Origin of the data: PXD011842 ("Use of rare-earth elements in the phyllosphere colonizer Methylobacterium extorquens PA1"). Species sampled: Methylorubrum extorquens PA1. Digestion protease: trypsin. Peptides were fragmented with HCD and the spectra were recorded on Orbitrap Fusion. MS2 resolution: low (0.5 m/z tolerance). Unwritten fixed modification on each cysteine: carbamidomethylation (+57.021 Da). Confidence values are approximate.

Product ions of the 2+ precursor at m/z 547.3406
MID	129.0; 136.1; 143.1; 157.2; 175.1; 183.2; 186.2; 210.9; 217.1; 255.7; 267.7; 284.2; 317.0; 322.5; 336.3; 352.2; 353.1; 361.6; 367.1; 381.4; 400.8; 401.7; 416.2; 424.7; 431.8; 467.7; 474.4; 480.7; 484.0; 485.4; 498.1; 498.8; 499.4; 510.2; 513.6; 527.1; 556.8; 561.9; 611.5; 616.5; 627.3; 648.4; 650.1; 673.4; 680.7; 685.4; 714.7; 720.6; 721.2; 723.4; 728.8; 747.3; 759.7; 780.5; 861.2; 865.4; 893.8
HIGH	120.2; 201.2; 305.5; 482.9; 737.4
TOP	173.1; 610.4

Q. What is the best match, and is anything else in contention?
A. TVLGLPPGALR
Reliability: almost certain

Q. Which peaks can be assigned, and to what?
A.
175.1 y1
416.2 y4
610.4 y6
305.5 y6^2
723.4 y7
780.5 y8
201.2 b2
157.2 y1-18
183.2 b2-18
173.1 a2
611.5 y6 M+1

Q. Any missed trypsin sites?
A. No site was missed.

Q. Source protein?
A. Glutamate 5-kinase (proB, A0AAX3WBN0), residues 67 to 77.